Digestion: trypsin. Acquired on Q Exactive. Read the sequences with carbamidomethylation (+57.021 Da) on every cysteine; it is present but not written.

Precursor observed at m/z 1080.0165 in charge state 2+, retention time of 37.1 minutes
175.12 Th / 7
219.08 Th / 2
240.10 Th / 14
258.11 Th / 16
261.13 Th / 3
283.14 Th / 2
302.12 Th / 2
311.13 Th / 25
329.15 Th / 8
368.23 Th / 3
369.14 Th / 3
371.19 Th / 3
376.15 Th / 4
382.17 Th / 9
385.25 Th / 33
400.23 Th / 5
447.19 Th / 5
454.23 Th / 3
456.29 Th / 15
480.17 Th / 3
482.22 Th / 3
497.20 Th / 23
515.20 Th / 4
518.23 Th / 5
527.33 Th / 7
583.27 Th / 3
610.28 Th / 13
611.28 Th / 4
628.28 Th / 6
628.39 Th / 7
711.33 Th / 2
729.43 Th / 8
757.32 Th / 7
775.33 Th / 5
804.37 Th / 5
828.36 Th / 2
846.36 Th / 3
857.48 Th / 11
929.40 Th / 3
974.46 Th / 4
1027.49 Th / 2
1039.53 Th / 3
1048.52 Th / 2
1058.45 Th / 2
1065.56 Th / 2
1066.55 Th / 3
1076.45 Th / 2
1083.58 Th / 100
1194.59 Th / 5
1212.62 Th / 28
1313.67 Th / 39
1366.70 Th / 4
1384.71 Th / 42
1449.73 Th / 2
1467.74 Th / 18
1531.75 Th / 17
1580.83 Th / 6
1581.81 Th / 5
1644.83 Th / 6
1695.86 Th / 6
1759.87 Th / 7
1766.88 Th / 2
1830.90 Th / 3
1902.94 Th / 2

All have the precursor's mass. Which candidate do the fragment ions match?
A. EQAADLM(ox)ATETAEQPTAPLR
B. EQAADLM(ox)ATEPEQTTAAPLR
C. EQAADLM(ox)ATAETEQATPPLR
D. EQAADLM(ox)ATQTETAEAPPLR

Answer: B (EQAADLM(ox)ATEPEQTTAAPLR). Tally of matched b and y ions: 17 for A, 20 for B, 14 for C and 14 for D.

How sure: 99%
Peaks accounted for: 175.12 y_1, 385.25 y_3, 456.29 y_4, 527.33 y_5, 729.43 y_7, 857.48 y_8, 1083.58 y_10, 1212.62 y_11, 1313.67 y_12, 1384.71 y_13, 1531.75 y_14, 1644.83 y_15, 1759.87 y_16, 1830.90 y_17, 258.11 b_2, 329.15 b_3, 515.20 b_5, 775.33 b_7, 846.36 b_8, 1076.45 b_10, 368.23 y_3-NH3, 1065.56 y_10-H2O, 1066.55 y_10-NH3, 1366.70 y_13-H2O, 1467.74 y_14-CH4SO, 1580.83 y_15-CH4SO, 1695.86 y_16-CH4SO, 1766.88 y_17-CH4SO, 240.10 b_2-H2O, 311.13 b_3-H2O, 382.17 b_4-H2O, 497.20 b_5-H2O, 610.28 b_6-H2O, 711.33 b_7-CH4SO, 757.32 b_7-H2O, 828.36 b_8-H2O, 929.40 b_9-H2O, 1058.45 b_10-H2O, 219.08 internal M(ox)A, 261.13 internal LM(ox), 371.19 internal AADL, 376.15 internal DLM(ox), 447.19 internal ADLM(ox)